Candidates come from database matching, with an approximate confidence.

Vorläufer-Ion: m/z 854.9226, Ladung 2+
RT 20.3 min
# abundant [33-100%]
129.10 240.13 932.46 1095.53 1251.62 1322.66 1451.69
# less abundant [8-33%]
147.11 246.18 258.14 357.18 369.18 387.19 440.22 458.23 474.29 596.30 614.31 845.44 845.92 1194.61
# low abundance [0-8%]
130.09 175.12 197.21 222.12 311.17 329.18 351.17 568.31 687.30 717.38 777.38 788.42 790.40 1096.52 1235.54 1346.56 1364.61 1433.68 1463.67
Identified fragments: y(1) +K at 147.11; y(2) +V at 246.18; y(4) +EV at 474.29; y(6) +QD at 717.38; y(7) +A at 788.42; y(8) +G at 845.44; y(9) +S at 932.46; y(10) +Y at 1095.53; y(11) +V at 1194.61; y(12) +G at 1251.62; y(13) +A at 1322.66; y(14) +E at 1451.69; y(15)^2+ +K at 790.40; b(2) +EK at 258.14; b(3) +E at 387.19; b(4) +A at 458.23; b(6) +GV at 614.31; b(7) +Y at 777.38; b(12) at 1235.54; b(13) +E at 1364.61; b(14) +V at 1463.67; y(1)-H2O at 129.10; y(1)-NH3 at 130.09; y(14)-H2O at 1433.68; b(2)-H2O at 240.13; b(3)-H2O at 369.18; b(4)-H2O at 440.22; b(6)-H2O at 596.30; b(13)-H2O at 1346.56; precursor-H2O^2+ at 845.92; internal KEA-H2O at 311.17; internal KEA at 329.18; internal EAGV at 357.18
Possible identities:
1) EKEAGVYSGAQDEVVK (99%)
Mods: none; Chemical formula: C73H117N19O28; Calculated mass: 1707.8315 Da; Mass error: -0.5 ppm; Share of listed intensity explained: 94%; Bond coverage: 14 of 15; Protein's organism: Sordaria macrospora

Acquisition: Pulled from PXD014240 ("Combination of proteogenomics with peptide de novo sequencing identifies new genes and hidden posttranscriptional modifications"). The sample under study is from Sordaria macrospora. Sample conditions: strain: R19027 (wild type); genotype: wild type; genome: PRJNA391581; material: mycelium; time: 7 days; medium: BMM liquid medium; method: trypsin digestion, pH 8. Protease: trypsin.